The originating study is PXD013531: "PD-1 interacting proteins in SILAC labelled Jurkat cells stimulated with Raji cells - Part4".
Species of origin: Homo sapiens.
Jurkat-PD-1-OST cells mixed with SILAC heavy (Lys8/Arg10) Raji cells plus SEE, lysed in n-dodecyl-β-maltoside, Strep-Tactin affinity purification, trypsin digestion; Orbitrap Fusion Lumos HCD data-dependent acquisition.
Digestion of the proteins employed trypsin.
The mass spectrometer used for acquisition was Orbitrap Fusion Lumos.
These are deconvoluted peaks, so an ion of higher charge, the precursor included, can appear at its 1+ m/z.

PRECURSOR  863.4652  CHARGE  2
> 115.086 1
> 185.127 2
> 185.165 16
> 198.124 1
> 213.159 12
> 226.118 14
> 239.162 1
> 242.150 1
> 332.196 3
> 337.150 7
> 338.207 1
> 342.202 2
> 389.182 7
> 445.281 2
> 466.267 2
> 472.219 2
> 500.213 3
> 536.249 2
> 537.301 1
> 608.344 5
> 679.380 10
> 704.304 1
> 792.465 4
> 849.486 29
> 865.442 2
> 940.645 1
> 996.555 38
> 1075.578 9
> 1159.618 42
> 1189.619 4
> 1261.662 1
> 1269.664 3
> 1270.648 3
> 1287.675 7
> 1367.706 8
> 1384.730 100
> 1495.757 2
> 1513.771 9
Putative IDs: {"VIEPQYFGLAYLFR(+10)": "99%"}
PTMs: a heavy SILAC label on R14 | Molecular formula: C79[13C]6H122N14[15N]4O20 | Mass error: -0.4 ppm | Intensity explained: 89% | Backbone bonds with an ion: 12 of 13 | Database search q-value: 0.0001 | Organism: Homo sapiens
Fragment assignments: 185.13 = y1, 332.20 = y2, 445.28 = y3, 608.34 = y4, 679.38 = y5, 792.47 = y6, 849.49 = y7, 996.56 = y8, 1159.62 = y9, 1287.68 = y10, 1384.73 = y11, 1513.77 = y12, 213.16 = b2, 342.20 = b3, 1270.65 = y10-17, 1367.71 = y11-17, 1495.76 = y12-18, 185.17 = a2, 198.12 = PQ-28 internal, 226.12 = PQ internal, 242.15 = GLA internal, 389.18 = PQY internal, 536.25 = PQYF internal